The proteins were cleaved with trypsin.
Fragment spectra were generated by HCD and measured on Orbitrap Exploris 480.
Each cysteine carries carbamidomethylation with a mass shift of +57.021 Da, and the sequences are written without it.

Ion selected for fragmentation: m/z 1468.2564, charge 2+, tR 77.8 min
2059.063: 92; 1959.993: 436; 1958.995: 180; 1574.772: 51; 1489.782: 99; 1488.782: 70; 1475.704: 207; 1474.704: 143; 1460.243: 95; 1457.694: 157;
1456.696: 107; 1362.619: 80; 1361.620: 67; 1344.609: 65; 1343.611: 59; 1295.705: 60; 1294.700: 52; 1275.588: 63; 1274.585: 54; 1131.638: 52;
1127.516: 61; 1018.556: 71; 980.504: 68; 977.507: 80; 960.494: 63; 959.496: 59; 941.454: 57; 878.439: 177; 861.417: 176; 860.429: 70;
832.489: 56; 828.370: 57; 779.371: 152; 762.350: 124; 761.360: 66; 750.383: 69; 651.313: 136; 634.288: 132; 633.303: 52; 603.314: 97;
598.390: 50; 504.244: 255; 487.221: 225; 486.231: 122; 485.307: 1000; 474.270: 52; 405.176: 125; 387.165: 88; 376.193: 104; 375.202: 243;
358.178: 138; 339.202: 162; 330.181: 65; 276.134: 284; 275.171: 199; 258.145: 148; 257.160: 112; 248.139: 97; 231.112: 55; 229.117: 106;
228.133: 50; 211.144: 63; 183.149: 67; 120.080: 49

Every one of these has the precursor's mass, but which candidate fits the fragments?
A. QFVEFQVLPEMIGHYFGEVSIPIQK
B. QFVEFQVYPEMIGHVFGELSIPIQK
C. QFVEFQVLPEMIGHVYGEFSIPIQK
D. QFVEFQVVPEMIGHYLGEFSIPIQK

Option: D; peptide: QFVEFQVVPEMIGHYLGEFSIPIQK.

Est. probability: 0.99
Peak labels:
y2	275.17
y4	485.31
y5	598.39
y7	832.49
y9	1018.56
y10	1131.64
y11	1294.70
y13	1488.78
y17	1959.00
b2	276.13
b3	375.20
b4	504.24
b5	651.31
b6	779.37
b7	878.44
b8	977.51
y2-H2O	257.16
y2-NH3	258.15
b3-NH3	358.18
b4-H2O	486.23
b4-NH3	487.22
b5-H2O	633.30
b5-NH3	634.29
b6-H2O	761.36
b6-NH3	762.35
b7-H2O	860.43
b7-NH3	861.42
a2	248.14
internal-IP-CO	183.15
internal-IP	211.14
internal-QV	228.13
internal-VE	229.12
internal-PIQ	339.20
internal-EFQ-H2O	387.17
internal-EFQ	405.18
internal-FQVV	474.27
Imm-F	120.08
y11 iso1	1295.71
y13 iso1	1489.78